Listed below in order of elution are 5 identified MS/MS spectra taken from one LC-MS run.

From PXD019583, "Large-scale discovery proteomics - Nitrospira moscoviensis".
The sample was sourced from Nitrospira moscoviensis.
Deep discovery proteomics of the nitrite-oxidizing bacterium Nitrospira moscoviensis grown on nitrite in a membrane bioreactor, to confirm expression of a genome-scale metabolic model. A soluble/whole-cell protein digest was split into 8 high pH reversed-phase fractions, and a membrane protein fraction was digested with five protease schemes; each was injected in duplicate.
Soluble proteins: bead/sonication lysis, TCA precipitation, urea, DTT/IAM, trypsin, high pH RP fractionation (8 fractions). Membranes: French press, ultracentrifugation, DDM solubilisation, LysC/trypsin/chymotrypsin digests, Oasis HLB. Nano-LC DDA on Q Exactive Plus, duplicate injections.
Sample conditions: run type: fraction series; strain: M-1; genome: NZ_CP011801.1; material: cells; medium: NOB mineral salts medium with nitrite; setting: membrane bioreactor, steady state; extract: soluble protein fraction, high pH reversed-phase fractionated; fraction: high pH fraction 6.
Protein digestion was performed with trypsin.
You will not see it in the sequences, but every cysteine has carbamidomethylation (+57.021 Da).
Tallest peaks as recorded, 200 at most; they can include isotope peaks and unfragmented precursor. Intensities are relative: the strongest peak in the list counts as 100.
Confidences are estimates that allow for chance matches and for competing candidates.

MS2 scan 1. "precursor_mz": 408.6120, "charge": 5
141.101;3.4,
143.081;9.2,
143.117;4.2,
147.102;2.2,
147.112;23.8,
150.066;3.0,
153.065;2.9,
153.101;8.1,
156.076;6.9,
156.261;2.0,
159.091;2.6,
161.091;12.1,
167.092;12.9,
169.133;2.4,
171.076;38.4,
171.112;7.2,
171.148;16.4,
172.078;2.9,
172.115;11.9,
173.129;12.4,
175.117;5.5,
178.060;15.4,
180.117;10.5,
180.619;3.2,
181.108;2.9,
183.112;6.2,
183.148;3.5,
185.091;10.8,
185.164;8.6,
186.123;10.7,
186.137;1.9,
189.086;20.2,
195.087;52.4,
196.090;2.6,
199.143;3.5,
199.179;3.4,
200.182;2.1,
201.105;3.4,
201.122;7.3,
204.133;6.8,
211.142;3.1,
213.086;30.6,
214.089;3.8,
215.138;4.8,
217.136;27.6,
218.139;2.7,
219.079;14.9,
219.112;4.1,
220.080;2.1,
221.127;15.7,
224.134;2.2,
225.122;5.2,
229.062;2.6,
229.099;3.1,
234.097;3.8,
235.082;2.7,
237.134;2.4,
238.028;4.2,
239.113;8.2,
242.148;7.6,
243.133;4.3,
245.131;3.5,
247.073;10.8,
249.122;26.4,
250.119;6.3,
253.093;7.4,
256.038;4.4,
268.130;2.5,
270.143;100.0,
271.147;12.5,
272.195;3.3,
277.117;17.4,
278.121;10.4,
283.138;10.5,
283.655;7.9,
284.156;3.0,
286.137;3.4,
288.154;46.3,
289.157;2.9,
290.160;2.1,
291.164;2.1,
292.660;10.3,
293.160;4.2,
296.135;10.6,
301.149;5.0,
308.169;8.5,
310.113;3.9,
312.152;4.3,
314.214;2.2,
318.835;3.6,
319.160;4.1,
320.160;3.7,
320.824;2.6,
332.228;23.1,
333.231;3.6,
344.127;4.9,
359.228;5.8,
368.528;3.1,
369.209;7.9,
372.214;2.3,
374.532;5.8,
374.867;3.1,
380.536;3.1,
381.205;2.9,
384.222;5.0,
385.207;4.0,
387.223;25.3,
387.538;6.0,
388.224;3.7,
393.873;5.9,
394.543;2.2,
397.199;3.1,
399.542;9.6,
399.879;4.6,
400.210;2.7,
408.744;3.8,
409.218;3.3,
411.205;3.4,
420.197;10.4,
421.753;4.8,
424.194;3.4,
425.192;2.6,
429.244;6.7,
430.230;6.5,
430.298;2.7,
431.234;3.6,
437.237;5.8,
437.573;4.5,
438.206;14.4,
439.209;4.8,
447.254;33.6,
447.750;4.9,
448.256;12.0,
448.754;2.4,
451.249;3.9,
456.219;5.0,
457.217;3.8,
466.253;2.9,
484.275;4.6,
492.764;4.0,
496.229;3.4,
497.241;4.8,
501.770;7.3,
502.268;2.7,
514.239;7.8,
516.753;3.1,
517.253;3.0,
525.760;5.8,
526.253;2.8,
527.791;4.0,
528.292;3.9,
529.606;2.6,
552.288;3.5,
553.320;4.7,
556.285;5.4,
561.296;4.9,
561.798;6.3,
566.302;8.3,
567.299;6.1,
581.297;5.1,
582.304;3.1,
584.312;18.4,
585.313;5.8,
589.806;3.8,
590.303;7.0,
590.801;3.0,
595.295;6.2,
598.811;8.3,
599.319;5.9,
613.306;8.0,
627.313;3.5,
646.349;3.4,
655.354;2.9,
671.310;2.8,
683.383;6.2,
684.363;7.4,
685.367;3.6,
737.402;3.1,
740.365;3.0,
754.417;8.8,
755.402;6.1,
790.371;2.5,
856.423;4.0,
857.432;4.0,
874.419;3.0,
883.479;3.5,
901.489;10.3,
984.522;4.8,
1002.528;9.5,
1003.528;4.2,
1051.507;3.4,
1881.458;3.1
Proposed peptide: STVVPDMIGHTFAVHN(+0.98)GKK
How sure: 0.99
Peak identities:
mz,ion
270.143,b3-H2O
195.087,internal GH
288.154,b3
171.076,b2-H2O
447.254,y4
213.086,internal PD
217.136,internal MI-CO
249.122,internal TF
387.223,b4
147.112,y1
332.228,y3
189.086,b2
584.312,y5
171.148,internal VV-CO
221.127,internal TF-CO
219.079,internal DM-CO
438.206,internal HN(+0.98)GK
167.092,internal GH-CO
271.147,b3-H2O iso1
173.129,internal TV-CO
161.091,a2
448.256,y4 iso1
247.073,internal DM
185.091,internal PD-CO
186.123,internal GK
296.135,internal GHT
278.121,internal GHT-H2O
901.489,y8
292.660,y5^2
399.542,y11^3
1002.528,y9
754.417,y7
308.169,internal IGH
598.811,y11^2
239.113,internal HT
369.209,b4-H2O
253.093,internal HN(+0.98)
501.770,y9^2
201.122,internal TV
171.112,internal IG
590.303,y11-NH3^2
429.244,y4-H2O
430.230,y4-NH3
561.798,y10-H2O^2 iso1
683.383,y6
183.112,internal TV-H2O
359.228,a4
437.237,y12^3
585.313,y5 iso1
581.297,b6-H2O
301.149,internal N(+0.98)GK
561.296,y10-H2O^2
344.127,internal PDM
439.209,internal MIGH
984.522,y9-H2O
399.879,y11^3 iso1
484.275,b5
437.573,y12^3 iso1
312.152,internal VPD
143.117,internal IG-CO
1003.528,y9 iso1
293.160,y5^2 iso1
219.112,internal FA
492.764,y9-H2O^2
310.113,internal HN(+0.98)G
451.249,y8^2
457.217,internal HTFA
589.806,y11-H2O^2
214.089,internal PD iso1
320.160,internal TFA
388.224,b4 iso1
431.234,y4-NH3 iso1
333.231,y3 iso1
245.131,internal MI
199.143,internal VV
646.349,y12-H2O^2
409.218,internal IGHT
582.304,b6-H2O iso1
380.536,y10^3
590.801,y11-NH3^2 iso1
289.157,b3 iso1
655.354,y12^2
172.078,b2-H2O iso1
218.139,internal MI-CO iso1
400.210,y11^3 iso2
502.268,y9^2 iso1
196.090,internal GH iso1
237.134,internal VH
224.134,y4^2
220.080,internal DM-CO iso1

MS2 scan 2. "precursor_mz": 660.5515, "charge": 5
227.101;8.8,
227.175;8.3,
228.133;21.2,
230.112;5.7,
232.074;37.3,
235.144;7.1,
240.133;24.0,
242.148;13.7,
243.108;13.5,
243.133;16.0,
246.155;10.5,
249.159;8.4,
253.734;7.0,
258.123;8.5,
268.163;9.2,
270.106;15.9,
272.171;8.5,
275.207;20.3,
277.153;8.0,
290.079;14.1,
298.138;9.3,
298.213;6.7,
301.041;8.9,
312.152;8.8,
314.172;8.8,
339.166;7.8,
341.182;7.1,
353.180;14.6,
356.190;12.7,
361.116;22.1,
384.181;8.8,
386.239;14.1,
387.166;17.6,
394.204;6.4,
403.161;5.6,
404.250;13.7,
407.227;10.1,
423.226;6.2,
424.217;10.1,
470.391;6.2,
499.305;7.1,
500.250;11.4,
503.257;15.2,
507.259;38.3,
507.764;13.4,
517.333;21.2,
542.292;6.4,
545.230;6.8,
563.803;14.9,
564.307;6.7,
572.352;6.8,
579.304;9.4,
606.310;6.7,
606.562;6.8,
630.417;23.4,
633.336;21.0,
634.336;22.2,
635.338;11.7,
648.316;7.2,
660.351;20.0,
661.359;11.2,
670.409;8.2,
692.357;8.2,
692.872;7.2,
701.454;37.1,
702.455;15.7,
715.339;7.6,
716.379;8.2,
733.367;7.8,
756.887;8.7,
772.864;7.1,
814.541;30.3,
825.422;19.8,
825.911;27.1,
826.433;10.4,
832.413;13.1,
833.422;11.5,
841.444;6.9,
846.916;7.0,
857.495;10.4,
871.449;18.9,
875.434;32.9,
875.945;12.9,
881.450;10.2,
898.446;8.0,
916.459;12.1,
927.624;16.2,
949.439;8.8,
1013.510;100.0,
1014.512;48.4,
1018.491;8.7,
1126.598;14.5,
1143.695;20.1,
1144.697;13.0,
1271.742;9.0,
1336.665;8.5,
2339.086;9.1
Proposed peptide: ACELAGIYVDDHKLPAATTQSELLALIEKK isolated at M+1
How sure: 0.90
Peak identities:
mz,ion
232.074,b2
701.454,y6
814.541,y7
240.133,internal PAA
630.417,y5
361.116,b3
517.333,y4
275.207,y2
1143.695,y10
660.351,precursor^5
927.624,y8
702.455,y6 iso1
386.239,y3-H2O
242.148,internal LAG
404.250,y3
1144.697,y10 iso1
1271.742,y11
314.172,internal ELA
715.339,b7
341.182,internal PAAT
572.352,y10^2
545.230,b5
298.213,internal LLA
403.161,internal CEL

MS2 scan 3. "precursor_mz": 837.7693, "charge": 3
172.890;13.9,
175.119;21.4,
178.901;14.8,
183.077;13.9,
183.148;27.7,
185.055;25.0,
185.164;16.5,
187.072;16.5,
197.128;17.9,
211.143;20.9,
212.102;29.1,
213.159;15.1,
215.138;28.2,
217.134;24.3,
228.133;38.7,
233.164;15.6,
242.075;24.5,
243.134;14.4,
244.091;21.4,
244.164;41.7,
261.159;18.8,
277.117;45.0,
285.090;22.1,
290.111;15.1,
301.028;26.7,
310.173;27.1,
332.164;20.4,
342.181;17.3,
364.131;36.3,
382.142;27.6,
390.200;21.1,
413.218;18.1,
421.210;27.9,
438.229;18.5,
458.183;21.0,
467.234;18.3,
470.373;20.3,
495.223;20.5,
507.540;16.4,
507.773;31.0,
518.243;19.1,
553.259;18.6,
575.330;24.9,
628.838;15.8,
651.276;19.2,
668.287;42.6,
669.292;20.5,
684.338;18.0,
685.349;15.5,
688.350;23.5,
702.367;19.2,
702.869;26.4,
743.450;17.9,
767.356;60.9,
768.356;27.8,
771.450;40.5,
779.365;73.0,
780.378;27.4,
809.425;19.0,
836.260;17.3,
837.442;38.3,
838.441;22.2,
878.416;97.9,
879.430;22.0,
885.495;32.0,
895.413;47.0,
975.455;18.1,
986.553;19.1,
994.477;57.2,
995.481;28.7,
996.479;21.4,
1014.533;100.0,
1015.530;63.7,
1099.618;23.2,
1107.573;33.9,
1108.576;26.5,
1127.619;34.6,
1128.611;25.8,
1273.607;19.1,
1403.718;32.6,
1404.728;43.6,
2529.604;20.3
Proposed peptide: LRGFTPVGGELFELVQVDDQYK isolated at M+1
How sure: 0.99
Peak identities:
mz,ion
1014.533,b10
1015.530,b10 iso1
767.356,y6
994.477,y8
895.413,y7
1404.728,b13 iso1
668.287,y5
771.450,b7
1127.619,b11
1107.573,y9
1403.718,b13
885.495,b9
507.773,b10^2
995.481,y8 iso1
421.210,y3-NH3
768.356,y6 iso1
310.173,y2
1108.576,y9 iso1
702.869,b13^2 iso1
575.330,b5
1099.618,a11
996.479,y8 iso2
244.091,internal GGE
390.200,internal ELF
458.183,internal QVDD
669.292,y5 iso1
702.367,b13^2
553.259,y4
438.229,y3
743.450,a7
628.838,b12-H2O^2

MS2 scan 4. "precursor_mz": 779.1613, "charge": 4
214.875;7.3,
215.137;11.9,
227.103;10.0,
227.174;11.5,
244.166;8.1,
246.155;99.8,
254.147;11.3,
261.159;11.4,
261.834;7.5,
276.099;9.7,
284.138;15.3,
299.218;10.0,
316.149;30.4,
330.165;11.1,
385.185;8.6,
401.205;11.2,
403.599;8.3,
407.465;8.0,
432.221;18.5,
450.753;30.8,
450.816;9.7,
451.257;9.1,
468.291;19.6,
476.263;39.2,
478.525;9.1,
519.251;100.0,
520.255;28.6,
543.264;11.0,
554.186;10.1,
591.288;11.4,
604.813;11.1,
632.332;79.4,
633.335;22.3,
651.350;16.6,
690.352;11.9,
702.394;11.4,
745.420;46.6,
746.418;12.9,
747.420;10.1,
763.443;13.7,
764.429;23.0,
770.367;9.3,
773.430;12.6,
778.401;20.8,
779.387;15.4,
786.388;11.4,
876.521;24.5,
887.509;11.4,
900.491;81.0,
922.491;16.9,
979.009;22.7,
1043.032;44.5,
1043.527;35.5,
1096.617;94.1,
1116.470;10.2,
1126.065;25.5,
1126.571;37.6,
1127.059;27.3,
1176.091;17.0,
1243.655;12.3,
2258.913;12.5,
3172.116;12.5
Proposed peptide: TLDAIHLASALQLQDHLDEPSVLISADAR isolated at M+1
How sure: 0.90
Peak identities:
mz,ion
519.251,y5
246.155,y2
632.332,y6
745.420,y7
1043.032,b19^2
1126.571,b21-H2O^2 iso1
1043.527,b19^2 iso1
520.255,y5 iso1
1126.065,b21-H2O^2
764.429,b7
633.335,y6 iso1
432.221,y4
1176.091,b22-NH3^2
922.491,b9
651.350,b6
746.418,y7 iso1
215.137,b2
227.174,internal LI
401.205,b4
330.165,b3
747.420,y7 iso2
227.103,internal EP

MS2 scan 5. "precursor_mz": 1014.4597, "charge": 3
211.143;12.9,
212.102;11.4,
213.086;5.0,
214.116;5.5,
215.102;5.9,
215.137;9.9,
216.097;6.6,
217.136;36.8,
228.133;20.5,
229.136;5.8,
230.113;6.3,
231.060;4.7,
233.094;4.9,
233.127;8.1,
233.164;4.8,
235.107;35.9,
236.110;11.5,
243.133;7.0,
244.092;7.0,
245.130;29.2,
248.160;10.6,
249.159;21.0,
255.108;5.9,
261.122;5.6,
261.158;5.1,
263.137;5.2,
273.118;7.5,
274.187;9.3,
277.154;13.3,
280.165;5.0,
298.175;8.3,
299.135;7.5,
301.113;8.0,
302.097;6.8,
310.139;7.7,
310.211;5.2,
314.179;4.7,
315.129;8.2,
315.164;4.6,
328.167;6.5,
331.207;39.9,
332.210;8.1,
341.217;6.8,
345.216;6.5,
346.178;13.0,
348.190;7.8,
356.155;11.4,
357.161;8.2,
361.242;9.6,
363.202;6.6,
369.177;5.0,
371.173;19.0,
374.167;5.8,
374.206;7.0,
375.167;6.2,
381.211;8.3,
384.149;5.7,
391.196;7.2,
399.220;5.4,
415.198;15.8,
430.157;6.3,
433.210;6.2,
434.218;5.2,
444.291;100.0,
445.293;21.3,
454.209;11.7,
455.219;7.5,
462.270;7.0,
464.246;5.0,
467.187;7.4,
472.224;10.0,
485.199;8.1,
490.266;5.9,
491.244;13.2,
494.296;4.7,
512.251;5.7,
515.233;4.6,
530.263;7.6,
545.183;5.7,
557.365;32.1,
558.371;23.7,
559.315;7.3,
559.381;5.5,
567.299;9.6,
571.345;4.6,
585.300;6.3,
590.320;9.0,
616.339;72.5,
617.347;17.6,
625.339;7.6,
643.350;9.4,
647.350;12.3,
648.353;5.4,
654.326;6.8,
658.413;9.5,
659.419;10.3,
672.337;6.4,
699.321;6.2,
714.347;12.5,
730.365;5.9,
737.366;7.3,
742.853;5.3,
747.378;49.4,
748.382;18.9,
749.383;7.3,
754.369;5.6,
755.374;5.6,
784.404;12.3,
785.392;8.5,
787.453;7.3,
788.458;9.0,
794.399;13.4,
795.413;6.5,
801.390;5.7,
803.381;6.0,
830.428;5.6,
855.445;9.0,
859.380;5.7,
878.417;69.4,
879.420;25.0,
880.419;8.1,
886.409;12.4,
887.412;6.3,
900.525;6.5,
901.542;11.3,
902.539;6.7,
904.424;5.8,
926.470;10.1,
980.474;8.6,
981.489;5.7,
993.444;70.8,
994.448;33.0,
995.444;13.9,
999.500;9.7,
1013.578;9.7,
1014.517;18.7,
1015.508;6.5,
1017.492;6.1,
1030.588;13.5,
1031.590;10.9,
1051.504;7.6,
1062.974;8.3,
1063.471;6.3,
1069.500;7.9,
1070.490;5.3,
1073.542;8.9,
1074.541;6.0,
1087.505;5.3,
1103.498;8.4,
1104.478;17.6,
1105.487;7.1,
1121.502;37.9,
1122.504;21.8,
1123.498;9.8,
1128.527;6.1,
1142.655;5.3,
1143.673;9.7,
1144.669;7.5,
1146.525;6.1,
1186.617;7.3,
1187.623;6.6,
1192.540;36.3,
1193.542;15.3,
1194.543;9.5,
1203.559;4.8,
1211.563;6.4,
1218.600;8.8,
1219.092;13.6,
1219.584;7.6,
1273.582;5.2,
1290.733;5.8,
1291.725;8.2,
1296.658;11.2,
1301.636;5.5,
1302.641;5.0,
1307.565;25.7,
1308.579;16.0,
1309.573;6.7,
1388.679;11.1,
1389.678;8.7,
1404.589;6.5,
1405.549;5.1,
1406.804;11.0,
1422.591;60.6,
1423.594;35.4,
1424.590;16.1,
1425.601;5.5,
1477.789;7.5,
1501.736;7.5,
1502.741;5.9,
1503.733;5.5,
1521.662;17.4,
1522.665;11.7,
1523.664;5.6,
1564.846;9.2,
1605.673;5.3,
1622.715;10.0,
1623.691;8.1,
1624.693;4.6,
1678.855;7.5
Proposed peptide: IMTSPICTIEGSQTVDDAQDMMGDLGVR isolated at M+1
How sure: 0.99
Peak identities:
mz,ion
444.291,y4
616.339,y6
993.444,y9
878.417,y8
1422.591,y13
747.378,y7
331.207,y3
1121.502,y10
217.136,a2
1192.540,y11
1423.594,y13 iso1
994.448,y9 iso1
245.130,b2
1307.565,y12
879.420,y8 iso1
1122.504,y10 iso1
445.293,y4 iso1
371.173,internal PIC
748.382,y7 iso1
617.347,y6 iso1
1104.478,y10-NH3
1521.662,y14
1424.590,y13 iso2
1308.579,y12 iso1
415.198,b4-H2O
1193.542,y11 iso1
995.444,y9 iso2
346.178,b3
211.143,internal PI
714.347,internal PICTIE
886.409,b8-H2O
1522.665,y14 iso1
212.102,internal QT-H2O
1622.715,y15
472.224,internal PICT
215.137,internal TI
1123.498,y10 iso2
999.500,b9-H2O
1194.543,y11 iso2
643.350,b6
274.187,y2
1103.498,y10-H2O
298.175,internal SPI
315.129,internal DAQ
880.419,y8 iso2
332.210,y3 iso1
530.263,b5
625.339,b6-H2O
273.118,internal GSQ
559.315,y5
749.383,y7 iso2
1105.487,y10-NH3 iso1
243.133,internal IE
244.092,internal QD
302.097,internal DDA
1309.573,y12 iso2
216.097,internal SQ
1404.589,y13-H2O
328.167,b3-H2O
585.300,internal PICTI
230.113,internal QT
887.412,b8-H2O iso1
430.157,internal DDAQ
433.210,b4
375.167,internal ICT
1128.527,b10-H2O
803.381,b7
215.102,internal VD
255.108,internal GSQ-H2O
374.167,internal GSQT
904.424,b8
512.251,b5-H2O
1523.664,y14 iso2
1425.601,y13 iso3
399.220,internal TSPI
1605.673,y15-NH3
280.165,y5^2
233.094,internal MT
1203.559,b11
314.179,y3-NH3
231.060,internal DD